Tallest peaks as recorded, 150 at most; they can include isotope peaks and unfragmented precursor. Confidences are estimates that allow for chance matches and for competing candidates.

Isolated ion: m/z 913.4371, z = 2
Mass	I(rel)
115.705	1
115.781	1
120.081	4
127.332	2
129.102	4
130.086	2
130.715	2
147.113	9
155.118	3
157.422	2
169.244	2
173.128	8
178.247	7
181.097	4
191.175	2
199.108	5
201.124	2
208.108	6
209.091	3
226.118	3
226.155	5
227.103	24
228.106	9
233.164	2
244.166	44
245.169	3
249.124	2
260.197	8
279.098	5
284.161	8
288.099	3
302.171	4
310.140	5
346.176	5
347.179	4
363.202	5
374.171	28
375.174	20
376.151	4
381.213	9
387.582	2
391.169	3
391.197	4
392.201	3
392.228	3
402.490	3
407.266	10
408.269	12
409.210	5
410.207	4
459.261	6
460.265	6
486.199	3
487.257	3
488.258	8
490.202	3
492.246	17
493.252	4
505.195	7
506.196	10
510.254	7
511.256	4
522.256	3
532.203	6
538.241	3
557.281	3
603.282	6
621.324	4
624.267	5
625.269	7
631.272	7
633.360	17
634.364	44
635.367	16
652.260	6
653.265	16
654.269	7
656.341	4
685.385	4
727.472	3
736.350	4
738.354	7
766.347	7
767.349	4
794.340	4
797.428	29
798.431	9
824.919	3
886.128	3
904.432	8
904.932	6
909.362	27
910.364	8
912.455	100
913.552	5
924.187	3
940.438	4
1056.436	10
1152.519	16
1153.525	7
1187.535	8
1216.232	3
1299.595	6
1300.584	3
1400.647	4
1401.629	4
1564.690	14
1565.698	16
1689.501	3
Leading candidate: QPTVTFPDGFDVYDPK, 99%
Chemical formula: C85H120N18O27; Mass error: +1.4 ppm; Observed mass: 1824.860 Da; Order not shown by the fragments: Q1-P2, T3-V4, P7-D8, G9-F10, Y13-D14
Fragment assignments: y(1) at 147.113, y(2) at 244.166, y(4) at 522.256, y(5) at 621.324, y(6) at 736.350, y(8) at 940.438, y(10) at 1152.519, y(11) at 1299.595, y(12) at 1400.647, b(2) at 226.118, y(1)-H2O at 129.102, y(1)-NH3 at 130.086, y(2)-H2O at 226.155, b(2)-H2O at 208.108, b(2)-NH3 at 209.091, b(3)-NH3 at 310.140, b(4)-NH3 at 409.210, b(5)-NH3 at 510.254, b(6)-H2O at 656.341, b(11)-H2O at 1187.535, b(14)-H2O at 1564.690, precursor-H2O^2 at 904.432, internal TVT-H2O at 284.161, internal TVT at 302.171, internal TFP at 346.176, internal YDP at 376.151, internal PDGFD at 532.203, internal PDGFDV at 631.272, imm. F at 120.081, y(2) 13C at 245.169, b(5)-NH3 13C at 511.256, precursor-H2O^2 13C at 904.932, y(10) 13C at 1153.525, b(14)-H2O 13C at 1565.698

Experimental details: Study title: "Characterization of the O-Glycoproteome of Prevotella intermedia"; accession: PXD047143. This sample is of Prevotella intermedia ATCC 25611 = DSM 20706 origin. Enzyme: trypsin. Run on Orbitrap Fusion Lumos.